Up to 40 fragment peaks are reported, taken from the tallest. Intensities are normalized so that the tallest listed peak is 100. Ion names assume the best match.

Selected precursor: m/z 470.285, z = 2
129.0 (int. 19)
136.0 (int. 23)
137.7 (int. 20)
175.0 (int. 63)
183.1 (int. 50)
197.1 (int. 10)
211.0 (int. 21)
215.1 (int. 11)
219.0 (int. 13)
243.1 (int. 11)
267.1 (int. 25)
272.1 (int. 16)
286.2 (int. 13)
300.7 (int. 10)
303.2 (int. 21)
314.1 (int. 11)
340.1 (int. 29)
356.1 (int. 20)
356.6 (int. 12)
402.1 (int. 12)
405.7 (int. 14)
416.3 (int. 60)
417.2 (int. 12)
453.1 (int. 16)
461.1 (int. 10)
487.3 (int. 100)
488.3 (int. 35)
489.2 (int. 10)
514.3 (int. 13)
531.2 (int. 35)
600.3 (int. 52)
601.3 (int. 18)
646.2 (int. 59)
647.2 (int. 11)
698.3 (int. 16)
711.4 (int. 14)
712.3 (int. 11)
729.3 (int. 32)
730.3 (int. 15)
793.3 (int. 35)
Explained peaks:
175.0	y1
303.2	y2
416.3	y3
487.3	y4
600.3	y5
300.7	y5(2+)
729.3	y6
211.0	b2
340.1	b3
453.1	b4
286.2	y2-NH3
711.4	y6-H2O
183.1	a2
461.1	p-H2O(2+)
417.2	y3 13C
488.3	y4 13C
601.3	y5 13C
730.3	y6 13C
Potential peptides:
1. (-17.03)-QVELALKR	very strong, 99%
Modifications: cyclisation to pyroglutamate on the N-terminus
Theoretical neutral mass: 938.5549 Da
Bonds covered: 6 of 7
Species: Trichodesmium erythraeum
Order not fixed by the main ion series: Q1-V2

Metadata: The sample was taken from Trichodesmium erythraeum IMS101. Sample conditions: strain: IMS101. The enzyme used for digestion was trypsin. The spectra were recorded on Orbitrap Fusion. Fragment masses are of low resolution, good to about 0.5 m/z.